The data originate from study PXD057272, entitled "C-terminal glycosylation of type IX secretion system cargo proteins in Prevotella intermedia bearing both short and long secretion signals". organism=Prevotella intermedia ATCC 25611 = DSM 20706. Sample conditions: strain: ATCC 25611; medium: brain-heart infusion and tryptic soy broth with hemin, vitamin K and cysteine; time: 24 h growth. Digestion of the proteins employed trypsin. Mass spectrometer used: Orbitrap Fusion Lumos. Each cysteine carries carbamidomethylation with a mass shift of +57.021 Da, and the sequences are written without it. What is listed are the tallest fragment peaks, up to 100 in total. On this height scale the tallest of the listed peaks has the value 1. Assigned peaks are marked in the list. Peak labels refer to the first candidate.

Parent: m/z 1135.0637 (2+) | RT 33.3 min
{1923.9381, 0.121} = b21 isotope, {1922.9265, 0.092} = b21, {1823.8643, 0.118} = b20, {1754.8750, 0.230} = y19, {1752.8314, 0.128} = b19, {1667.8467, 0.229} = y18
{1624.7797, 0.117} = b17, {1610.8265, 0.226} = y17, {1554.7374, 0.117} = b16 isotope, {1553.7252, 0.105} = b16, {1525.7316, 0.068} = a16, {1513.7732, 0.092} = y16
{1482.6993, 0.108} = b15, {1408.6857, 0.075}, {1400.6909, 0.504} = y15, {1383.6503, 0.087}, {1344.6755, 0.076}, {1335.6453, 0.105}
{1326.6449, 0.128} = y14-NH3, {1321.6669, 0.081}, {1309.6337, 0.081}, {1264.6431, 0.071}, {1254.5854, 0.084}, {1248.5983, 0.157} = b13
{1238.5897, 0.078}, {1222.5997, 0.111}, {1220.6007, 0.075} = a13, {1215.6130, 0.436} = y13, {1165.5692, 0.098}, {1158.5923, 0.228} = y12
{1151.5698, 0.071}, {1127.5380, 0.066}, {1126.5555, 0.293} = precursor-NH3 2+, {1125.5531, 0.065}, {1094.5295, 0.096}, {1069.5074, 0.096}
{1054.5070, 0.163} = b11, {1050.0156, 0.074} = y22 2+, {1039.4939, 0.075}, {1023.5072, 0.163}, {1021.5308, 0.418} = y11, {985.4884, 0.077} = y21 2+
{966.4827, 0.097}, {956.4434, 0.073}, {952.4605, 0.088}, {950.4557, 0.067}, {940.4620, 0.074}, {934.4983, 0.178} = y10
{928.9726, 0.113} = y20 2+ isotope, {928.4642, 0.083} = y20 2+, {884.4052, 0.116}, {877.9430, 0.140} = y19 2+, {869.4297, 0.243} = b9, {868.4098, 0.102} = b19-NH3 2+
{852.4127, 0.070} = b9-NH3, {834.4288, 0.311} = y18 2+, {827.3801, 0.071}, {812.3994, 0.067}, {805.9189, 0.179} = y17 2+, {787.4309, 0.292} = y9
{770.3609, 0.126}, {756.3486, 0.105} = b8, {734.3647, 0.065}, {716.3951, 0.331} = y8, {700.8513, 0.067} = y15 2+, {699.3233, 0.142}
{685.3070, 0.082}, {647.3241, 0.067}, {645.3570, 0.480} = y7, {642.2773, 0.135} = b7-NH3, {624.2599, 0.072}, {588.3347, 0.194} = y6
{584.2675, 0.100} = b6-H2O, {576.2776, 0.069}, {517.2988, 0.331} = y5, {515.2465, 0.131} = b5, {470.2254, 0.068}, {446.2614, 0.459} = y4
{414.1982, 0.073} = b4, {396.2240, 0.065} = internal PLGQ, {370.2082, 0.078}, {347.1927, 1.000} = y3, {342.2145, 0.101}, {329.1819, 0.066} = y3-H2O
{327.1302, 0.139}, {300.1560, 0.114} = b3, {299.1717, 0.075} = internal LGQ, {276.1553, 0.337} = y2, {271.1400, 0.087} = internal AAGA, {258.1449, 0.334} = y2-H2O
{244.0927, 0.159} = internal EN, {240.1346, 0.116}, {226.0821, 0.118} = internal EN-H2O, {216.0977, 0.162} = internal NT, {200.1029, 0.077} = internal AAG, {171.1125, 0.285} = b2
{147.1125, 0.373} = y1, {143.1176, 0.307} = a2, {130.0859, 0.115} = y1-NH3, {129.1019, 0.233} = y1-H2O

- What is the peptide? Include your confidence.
  1. GIENTSGPLGQGHSFAAGAAVAEK	99%

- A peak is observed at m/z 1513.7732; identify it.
  The m/z 1513.7732 peak is y16, meaning the last 16 residues (LGQGHSFAAGAAVAEK), charge 1+.

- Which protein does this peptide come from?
  transketolase (CTM62_02205, A0A2D3L546), residues 110 to 133 (not unique: other genes encoding it, 11).

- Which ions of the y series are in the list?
  y1, y2, y3, y4, y5, y6, y7, y8, y9, y10, y11, y12, y13, y15, y16, y17, y18, y19, y20, y21 and y22.